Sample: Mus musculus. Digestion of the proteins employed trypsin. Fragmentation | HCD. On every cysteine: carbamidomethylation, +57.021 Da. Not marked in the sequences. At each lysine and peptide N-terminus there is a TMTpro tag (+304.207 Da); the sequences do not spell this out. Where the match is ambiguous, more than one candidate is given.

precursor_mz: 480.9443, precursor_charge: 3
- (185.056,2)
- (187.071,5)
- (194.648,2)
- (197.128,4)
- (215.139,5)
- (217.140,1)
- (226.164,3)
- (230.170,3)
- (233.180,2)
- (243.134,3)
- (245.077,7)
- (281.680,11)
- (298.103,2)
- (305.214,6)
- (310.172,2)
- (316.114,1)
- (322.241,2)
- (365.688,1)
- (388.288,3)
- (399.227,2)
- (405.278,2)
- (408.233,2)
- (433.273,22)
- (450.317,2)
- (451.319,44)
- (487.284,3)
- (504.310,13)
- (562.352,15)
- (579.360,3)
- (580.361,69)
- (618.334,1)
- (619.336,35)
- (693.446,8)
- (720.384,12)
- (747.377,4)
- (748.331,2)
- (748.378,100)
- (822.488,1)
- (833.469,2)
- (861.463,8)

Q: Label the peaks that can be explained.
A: 451.32 = y1 +K; 226.16 = y1^2; 580.36 = y2 +E; 693.45 = y3 +I; 822.49 = y4 +E; 433.27 = b1 +Q; 504.31 = b2 +A; 619.34 = b3 +D; 748.38 = b4 +E; 861.46 = b5 +I; 562.35 = y2-H2O; 281.68 = y2-H2O^2; 487.28 = b2-NH3; 405.28 = a1; 720.38 = a4; 833.47 = a5; 187.07 = int AD; 215.14 = int EI-CO; 243.13 = int EI; 245.08 = int DE; 298.10 = int ADE-H2O; 316.11 = int ADE; 305.21 = cleaved tag

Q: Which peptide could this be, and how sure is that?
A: QADEIEK
Assignment confidence: confident

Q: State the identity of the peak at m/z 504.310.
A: You are looking at b2 at m/z 504.310, which corresponds to the first 2 residues (QA), charge 1+.

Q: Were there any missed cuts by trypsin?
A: None.

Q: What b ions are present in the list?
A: b1, b2, b3, b4 and b5.

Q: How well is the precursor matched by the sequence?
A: We calculate m/z 480.9445, so the error is -0.4 ppm.